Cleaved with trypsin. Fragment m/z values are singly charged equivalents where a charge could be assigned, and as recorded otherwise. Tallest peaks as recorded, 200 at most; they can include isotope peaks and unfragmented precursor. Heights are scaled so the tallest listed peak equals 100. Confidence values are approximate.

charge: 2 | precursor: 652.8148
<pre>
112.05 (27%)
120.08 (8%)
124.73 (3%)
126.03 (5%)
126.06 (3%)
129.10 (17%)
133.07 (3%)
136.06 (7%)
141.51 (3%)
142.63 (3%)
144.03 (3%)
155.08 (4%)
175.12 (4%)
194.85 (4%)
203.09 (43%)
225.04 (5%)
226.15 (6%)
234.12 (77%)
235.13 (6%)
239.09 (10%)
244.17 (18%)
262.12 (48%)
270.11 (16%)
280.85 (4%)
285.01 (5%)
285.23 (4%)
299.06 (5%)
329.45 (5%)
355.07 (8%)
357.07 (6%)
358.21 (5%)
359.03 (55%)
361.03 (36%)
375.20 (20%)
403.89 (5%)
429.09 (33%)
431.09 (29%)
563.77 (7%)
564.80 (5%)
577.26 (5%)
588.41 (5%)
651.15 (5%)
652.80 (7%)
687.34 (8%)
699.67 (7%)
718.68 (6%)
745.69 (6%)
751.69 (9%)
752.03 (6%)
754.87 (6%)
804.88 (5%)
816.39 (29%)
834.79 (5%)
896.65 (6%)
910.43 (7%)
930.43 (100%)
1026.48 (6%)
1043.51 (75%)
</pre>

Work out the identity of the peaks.
244.17: y2
358.21: y3
687.34: y6
816.39: y7
930.43: y8
1043.51: y9
262.12: b2
375.20: b3
129.10: y1-H2O
226.15: y2-H2O
1026.48: y9-NH3
234.12: a2
120.08: imm(F)
235.13: a2 M+1

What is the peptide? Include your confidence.
NFLNENNTNPK
Match confidence: 0.99

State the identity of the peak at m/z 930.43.
m/z 930.43 is identified as y8, representing the last 8 residues (NENNTNPK), charge 1+.